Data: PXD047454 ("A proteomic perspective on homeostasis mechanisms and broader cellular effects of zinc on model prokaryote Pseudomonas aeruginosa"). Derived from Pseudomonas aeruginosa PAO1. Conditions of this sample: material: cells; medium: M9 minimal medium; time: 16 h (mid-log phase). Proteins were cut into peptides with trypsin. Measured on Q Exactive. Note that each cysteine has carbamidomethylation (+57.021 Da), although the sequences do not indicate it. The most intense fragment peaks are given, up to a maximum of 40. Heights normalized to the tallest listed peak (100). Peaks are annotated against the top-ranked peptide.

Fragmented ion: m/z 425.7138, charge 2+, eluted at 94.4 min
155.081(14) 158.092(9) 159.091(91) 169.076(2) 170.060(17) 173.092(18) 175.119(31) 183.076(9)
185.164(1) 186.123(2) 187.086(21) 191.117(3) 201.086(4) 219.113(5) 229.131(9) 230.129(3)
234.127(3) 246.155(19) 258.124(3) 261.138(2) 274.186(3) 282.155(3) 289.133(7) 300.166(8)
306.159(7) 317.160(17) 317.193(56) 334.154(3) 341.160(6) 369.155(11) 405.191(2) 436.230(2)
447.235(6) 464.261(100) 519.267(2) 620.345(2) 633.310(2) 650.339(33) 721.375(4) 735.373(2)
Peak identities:
| m/z | ion |
|---|---|
| 464.261 | y4 |
| 159.091 | imm(W) |
| 317.193 | y3 |
| 650.339 | y5 |
| 175.119 | y1 |
| 246.155 | y2 |
| 173.092 | a2 |
| 317.160 | y5-NH3++ |
| 369.155 | b3-H2O |
| 183.076 | b2-H2O |
| 229.131 | y2-NH3 |
| 158.092 | y1-NH3 |
| 300.166 | y3-NH3 |
| 306.159 | int WF-CO |
| 447.235 | y4-NH3 |
| 219.113 | int FA |
| 201.086 | b2 |
| 721.375 | y6 |
| 258.124 | int AW |
| 191.117 | int FA-CO |
| 230.129 | int AW-CO |
| 334.154 | int WF |
| 405.191 | int AWF |
| 633.310 | y5-NH3 |
Top hit: EAWFAAR, 99%
Mods: none
Elemental formula: C40H55N11O10
Precursor error: -0.3 ppm
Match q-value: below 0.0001
Species: Pseudomonas aeruginosa
Precursor neutral mass: 849.413 Da